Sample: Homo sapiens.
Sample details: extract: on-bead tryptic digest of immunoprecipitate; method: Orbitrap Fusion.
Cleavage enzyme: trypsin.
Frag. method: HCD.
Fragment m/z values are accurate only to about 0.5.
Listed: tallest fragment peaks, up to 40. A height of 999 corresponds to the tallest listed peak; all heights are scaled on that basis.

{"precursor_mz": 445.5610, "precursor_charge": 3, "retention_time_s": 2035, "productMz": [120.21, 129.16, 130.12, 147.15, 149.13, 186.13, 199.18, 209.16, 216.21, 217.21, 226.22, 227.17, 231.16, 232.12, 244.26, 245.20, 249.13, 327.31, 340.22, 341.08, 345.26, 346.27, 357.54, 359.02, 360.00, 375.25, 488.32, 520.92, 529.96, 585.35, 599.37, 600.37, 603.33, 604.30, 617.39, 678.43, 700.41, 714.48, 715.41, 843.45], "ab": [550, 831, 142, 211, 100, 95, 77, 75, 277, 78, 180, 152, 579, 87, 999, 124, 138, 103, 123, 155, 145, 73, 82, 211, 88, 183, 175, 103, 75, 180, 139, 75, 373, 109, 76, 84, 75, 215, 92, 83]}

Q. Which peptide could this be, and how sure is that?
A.
- EFSKEPELMPK, 99%

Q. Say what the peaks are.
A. 120.21 [immonium F], 129.16 [y1-H2O], 147.15 [y1], 226.22 [y2-H2O], 244.26 [y2], 249.13 [a2], 375.25 [y3], 488.32 [y4], 520.92 [y9-H2O 2+], 529.96 [y9 2+], 599.37 [y5-H2O], 603.33 [y10 2+], 617.39 [y5], 700.41 [b6-H2O], 714.48 [y6], 715.41 [y6 M+1], 843.45 [y7]

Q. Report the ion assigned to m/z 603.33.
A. Ion y10 2+ is the peak at m/z 603.33: the last 10 residues (FSKEPELMPK), charge 2+.